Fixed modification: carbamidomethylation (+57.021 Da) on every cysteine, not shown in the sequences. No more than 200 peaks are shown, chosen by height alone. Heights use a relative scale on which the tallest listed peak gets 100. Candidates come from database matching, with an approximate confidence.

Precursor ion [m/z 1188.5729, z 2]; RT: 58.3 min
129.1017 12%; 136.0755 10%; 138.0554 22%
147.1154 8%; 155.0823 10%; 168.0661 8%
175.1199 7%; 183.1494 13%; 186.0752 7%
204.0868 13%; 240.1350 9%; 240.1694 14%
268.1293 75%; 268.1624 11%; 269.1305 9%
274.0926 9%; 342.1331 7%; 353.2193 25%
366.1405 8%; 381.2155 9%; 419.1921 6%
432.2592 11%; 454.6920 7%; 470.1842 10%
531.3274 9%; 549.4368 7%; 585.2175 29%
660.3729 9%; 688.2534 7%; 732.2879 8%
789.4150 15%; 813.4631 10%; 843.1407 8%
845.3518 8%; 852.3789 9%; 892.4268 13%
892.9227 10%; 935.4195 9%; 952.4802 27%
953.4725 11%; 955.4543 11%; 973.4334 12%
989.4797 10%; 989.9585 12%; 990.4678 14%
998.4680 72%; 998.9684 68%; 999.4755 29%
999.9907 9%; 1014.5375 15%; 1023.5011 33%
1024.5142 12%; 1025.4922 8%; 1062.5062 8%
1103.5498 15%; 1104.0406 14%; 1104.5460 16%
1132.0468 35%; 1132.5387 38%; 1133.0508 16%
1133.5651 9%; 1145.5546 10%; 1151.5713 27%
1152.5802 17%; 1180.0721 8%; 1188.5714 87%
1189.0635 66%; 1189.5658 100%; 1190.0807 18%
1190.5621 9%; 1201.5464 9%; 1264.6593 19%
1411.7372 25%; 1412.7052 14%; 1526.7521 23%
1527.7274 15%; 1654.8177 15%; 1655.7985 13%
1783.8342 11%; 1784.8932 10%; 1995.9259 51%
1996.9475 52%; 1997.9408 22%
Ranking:
* [Acetyl]-AGPLPDEQDFIQAYEEVREK [high]
Elemental formula: C105H158N26O37
Monoisotopic mass: 2375.1281 Da
Mass error: +1.3 ppm
Bond coverage: 17 of 19
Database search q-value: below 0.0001
From protein: Isoform 9 of Plectin (PLEC, Q15149-9)
Residues: 2-21
Protein's organism: Homo sapiens
Measured neutral mass: 2375.131 Da
Order not shown by the fragments: P5-D6, R18-E19
Peak annotations: 1189.5658 = prec++ 2nd isotope | 1188.5714 = prec++ | 268.1293 = b3+ | 998.4680 = y16++ | 998.9684 = y16++ isotope | 1189.0635 = prec++ isotope | 1995.9259 = y16+ | 1132.5387 = y19++ isotope | 1132.0468 = y19++ | 1023.5011 = y8+ | 585.2175 = internal-PDEQD | 999.4755 = y16++ 2nd isotope | 1151.5713 = y9+ | 952.4802 = y7+ | 353.2193 = a4+ | 1411.7372 = y11+ | 1526.7521 = y12+ | 1264.6593 = y10+ | 1152.5802 = y9+ isotope | 1654.8177 = y13+ | 789.4150 = y6+ | 1103.5498 = y18++ | 990.4678 = y16-NH3++ isotope | 892.4268 = y14++ | 129.1017 = y1-H2O+ | 989.9585 = y16-NH3++ | 1783.8342 = y14+ | 432.2592 = y3+ | 892.9227 = y14++ isotope | 136.0755 = Imm-Y | 155.0823 = internal-GP | 989.4797 = y16-H2O++ | 531.3274 = y4+ | 381.2155 = b4+ | 240.1350 = a3+ | 269.1305 = b3+ isotope | 660.3729 = y5+ | 732.2879 = internal-PDEQDF | 147.1154 = y1+ | 1180.0721 = prec-NH3++ | 342.1331 = internal-PDE

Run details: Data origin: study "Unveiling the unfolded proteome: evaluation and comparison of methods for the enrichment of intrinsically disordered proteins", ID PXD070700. Sample source (organism): Homo sapiens. Sample conditions: strain: MDA-MB-231; material: cells; health: breast adenocarcinoma; medium: DMEM with 10% fetal bovine serum. Digestion protease: trypsin. The fragmentation method was HCD, and the measurements were made on Orbitrap Exploris 240.